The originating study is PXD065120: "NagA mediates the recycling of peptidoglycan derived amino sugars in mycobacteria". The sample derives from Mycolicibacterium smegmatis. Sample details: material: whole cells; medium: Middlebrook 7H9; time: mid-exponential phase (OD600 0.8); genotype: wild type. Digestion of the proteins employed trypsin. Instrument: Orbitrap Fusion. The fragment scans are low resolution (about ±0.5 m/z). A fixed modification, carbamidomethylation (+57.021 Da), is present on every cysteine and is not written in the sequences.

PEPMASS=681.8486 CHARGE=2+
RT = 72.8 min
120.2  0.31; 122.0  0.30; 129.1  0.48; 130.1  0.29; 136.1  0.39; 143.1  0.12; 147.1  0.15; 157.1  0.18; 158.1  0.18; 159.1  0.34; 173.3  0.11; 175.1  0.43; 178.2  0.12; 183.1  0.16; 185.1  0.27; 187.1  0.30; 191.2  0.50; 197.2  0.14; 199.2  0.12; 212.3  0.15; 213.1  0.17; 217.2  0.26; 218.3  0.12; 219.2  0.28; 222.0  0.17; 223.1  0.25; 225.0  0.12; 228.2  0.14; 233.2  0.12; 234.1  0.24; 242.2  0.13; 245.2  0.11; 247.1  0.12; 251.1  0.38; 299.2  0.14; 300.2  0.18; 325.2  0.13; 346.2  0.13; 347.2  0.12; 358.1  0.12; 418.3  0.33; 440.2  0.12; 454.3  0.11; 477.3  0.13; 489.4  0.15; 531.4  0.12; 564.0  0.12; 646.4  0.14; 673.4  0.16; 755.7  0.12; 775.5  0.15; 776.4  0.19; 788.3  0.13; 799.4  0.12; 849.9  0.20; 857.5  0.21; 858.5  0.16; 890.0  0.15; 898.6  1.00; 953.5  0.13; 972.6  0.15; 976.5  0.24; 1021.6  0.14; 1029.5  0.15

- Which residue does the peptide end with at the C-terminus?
  Residue: lysine (K).

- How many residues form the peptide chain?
  Number of residues: 14.

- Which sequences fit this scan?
  FADGPSDALAALSK
ID confidence: near certain, 99%
Other candidates: none found

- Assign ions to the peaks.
  129.1	y1-H2O
147.1	y1
191.2	a2
217.2	y2-NH3
219.2	b2
234.1	y2
418.3	y4
489.4	y5
673.4	y7
788.3	y8
972.6	y10
1029.5	y11

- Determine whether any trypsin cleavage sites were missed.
  Zero.

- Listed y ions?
  y1, y2, y4, y5, y7, y8, y10 and y11.